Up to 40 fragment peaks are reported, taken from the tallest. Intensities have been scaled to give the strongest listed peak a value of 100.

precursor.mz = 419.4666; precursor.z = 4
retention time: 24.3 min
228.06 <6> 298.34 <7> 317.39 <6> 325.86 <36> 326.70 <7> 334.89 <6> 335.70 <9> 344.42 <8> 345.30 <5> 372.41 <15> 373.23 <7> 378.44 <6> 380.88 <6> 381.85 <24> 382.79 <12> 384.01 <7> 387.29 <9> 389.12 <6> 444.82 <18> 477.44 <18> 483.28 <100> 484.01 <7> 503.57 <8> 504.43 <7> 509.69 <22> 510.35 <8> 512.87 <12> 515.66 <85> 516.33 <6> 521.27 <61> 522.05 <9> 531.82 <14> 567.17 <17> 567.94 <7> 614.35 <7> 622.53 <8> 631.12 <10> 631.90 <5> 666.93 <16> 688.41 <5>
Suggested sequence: LNDAQAPKADNKFN(+0.98)K (confidence 45%) / LNDAQAPKADN(+0.98)KFNK (confidence 35%) / anything else (confidence 20%)
Too few site-determining ions to place the modification firmly.
Fragment annotation, taking the likeliest candidate: 228.06: b2 | 483.28: y8²⁺ | 512.87: b10²⁺ | 521.27: y14³⁺ | 531.82: y9²⁺ | 567.17: y10²⁺ | 666.93: y12²⁺

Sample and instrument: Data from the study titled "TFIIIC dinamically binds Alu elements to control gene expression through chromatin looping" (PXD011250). The sample derives from Homo sapiens. The digesting enzyme was trypsin. Instrument: LTQ Orbitrap Velos; fragmentation: CID. Fragment tolerance: 0.5 m/z.